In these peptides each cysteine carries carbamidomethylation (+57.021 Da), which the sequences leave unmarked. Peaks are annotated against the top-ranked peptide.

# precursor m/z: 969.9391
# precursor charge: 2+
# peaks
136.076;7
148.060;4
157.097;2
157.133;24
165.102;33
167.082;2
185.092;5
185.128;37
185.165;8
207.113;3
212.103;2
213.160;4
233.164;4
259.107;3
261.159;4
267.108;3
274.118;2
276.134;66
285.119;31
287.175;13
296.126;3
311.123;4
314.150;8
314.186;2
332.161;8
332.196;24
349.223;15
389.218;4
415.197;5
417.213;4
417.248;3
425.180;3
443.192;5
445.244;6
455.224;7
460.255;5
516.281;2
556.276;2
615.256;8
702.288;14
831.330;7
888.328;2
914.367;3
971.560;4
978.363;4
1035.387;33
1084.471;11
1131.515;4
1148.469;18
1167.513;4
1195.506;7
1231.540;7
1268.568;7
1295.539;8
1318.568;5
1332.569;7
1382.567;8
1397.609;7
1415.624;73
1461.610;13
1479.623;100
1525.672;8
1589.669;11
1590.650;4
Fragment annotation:
148.06	y1
157.10	internal PS-CO
157.13	a2
167.08	internal PS-H2O
185.09	internal PS
185.13	b2
233.16	internal LF-CO
261.16	internal LF
267.11	y2-H2O
276.13	internal FQ
285.12	y2
314.15	internal PSF-H2O
314.19	b3-H2O
332.16	internal PSF
332.20	b3
389.22	internal LFQ
445.24	internal PSFL
455.22	y4
460.26	b4
615.26	y5
702.29	y6
831.33	y7
914.37	y8-CH4SO
978.36	y8
1035.39	y9
1084.47	y10-CH4SO
1148.47	y10
1231.54	y11-CH4SO
1295.54	y11
1318.57	y12-CH4SO
1382.57	y12
1415.62	y13-CH4SO
1461.61	y13-H2O
1479.62	y13
1589.67	y14-H2O
1590.65	y14-NH3
Match: ALFQPSFLGM[+15.9949]ESCGIHE, probability 99%
Mods: oxidation on M10 | Calculated mass: 1937.8652 Da | Precursor mass error: -0.8 ppm | Intensity explained: 77% | Neutral mass: 1937.864 Da | Order not shown by the fragments: A1-L2, G14-I15

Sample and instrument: Sampled organism(s): Homo sapiens. Sample details: strain: HEK 293T cells (expression host); material: purified recombinant Sgk3 protein; extract: GluC digest. Enzymatic digestion was performed using Glu-C. The mass spectrometer used for acquisition was Q Exactive. The peak lists were processed by MaxQuant, which moves fragments of known charge to their 1+ m/z.